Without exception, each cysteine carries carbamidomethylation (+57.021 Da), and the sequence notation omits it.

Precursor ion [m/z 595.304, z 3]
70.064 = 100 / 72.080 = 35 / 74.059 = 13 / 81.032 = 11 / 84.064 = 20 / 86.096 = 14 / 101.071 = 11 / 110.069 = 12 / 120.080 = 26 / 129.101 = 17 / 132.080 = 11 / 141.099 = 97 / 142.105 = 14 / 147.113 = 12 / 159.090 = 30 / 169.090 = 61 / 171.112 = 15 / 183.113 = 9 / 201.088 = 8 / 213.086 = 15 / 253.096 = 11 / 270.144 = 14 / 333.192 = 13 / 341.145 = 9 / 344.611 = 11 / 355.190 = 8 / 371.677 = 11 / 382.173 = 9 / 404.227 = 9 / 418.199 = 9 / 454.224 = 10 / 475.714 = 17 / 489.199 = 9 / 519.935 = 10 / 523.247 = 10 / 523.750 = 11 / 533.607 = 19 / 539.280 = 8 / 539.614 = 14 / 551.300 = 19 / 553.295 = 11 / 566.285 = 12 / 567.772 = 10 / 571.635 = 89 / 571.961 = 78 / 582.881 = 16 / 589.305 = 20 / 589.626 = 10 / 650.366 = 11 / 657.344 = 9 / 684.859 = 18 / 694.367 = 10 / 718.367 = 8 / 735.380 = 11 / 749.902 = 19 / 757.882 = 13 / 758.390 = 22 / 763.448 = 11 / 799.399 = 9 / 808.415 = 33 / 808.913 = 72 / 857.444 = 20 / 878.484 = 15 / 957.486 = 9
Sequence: APTEQEIHDLVFAWK (confident, 99%)
Theoretical neutral mass: 1782.8941 Da | Explained intensity: 38% | Bonds covered: 9 of 14 | Taxon: Pseudomonas taiwanensis | Measured neutral mass: 1782.890 Da
Peak assignments: y1 (147.113), y1++ (74.059), y2 (333.192), y3 (404.227), y4 (551.300), y5 (650.366), y6 (763.448), y7 (878.484), y12++ (757.882), y13++ (808.415), b3 (270.144), b10++ (567.772), y1-H2O (129.101), y11-NH3++ (684.859), y13-H2O++ (799.399), parent-H2O+++ (589.305), parent-NH3+++ (589.626), P immonium (70.064), V immonium (72.080), L/I immonium (86.096), Q immonium (101.071), H immonium (110.069), F immonium (120.080), W immonium (159.090), y12++ 13C (758.390)

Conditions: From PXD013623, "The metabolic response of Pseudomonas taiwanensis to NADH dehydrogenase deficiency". Species sampled: Pseudomonas taiwanensis. Experimental condition: strain: VLB120; material: cells. The protease here was trypsin. Recorded on 6550 iFunnel Q-TOF LC/MS.